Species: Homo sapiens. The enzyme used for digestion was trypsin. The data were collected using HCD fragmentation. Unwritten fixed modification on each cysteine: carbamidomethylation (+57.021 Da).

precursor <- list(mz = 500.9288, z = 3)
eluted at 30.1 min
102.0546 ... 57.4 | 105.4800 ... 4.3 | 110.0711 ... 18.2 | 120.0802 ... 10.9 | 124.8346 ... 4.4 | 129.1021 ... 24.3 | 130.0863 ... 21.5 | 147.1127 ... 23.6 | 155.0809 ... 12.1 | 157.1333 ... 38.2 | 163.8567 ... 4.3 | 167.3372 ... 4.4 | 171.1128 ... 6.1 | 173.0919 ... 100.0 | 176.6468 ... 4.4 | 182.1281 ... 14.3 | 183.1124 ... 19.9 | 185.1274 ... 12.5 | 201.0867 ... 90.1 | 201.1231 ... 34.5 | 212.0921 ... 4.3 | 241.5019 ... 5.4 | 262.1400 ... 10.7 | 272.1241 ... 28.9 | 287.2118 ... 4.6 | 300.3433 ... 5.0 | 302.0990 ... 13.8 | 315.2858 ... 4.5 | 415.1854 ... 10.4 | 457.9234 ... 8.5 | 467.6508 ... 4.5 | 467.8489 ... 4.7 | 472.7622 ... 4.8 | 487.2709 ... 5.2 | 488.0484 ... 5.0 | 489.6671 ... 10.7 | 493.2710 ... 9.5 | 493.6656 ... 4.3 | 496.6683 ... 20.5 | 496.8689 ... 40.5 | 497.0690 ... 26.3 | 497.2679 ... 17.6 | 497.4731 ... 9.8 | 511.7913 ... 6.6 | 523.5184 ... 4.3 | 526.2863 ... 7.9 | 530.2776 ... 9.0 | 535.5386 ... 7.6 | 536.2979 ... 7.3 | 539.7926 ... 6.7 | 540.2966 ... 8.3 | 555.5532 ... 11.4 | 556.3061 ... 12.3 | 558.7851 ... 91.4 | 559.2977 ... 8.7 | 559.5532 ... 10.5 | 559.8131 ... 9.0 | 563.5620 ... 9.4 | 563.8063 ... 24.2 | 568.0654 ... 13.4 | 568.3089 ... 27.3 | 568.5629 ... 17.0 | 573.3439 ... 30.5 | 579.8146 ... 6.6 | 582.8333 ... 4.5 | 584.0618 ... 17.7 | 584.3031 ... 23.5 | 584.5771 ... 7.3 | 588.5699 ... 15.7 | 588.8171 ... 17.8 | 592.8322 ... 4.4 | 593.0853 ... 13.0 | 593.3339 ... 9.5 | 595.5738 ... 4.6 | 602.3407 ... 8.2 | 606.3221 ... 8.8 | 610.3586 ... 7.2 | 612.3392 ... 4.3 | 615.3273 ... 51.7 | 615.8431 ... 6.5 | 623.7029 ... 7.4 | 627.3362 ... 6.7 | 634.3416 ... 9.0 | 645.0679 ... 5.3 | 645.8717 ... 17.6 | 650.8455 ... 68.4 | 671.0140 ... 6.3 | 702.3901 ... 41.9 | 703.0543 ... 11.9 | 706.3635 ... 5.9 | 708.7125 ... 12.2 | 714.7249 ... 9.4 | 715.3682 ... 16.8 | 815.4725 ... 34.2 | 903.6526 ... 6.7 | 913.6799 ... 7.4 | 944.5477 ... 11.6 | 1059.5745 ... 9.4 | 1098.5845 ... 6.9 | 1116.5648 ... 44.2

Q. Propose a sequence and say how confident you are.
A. AEALGDELEAQARK 99%

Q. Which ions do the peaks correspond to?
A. imm(E) = 102.0546, y1-H2O+ = 129.1021, y1-NH3+ = 130.0863, y1+ = 147.1127, internal AL-CO = 157.1333, internal LG = 171.1128, a2+ = 173.0919, internal AL = 185.1274, b2+ = 201.0867, b3+ = 272.1241, internal GDE = 302.0990, internal LGDE = 415.1854, y8++ = 472.7622, y9++ = 530.2776, y10++ = 558.7851, y5+ = 573.3439, y11-H2O++ = 606.3221, y11++ = 615.3273, y12++ = 650.8455, y6+ = 702.3901, y13-H2O++ = 706.3635, y13++ = 715.3682, y7+ = 815.4725, y10+ = 1116.5648

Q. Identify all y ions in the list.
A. y1, y5, y6, y7, y8, y9, y10, y11, y12 and y13.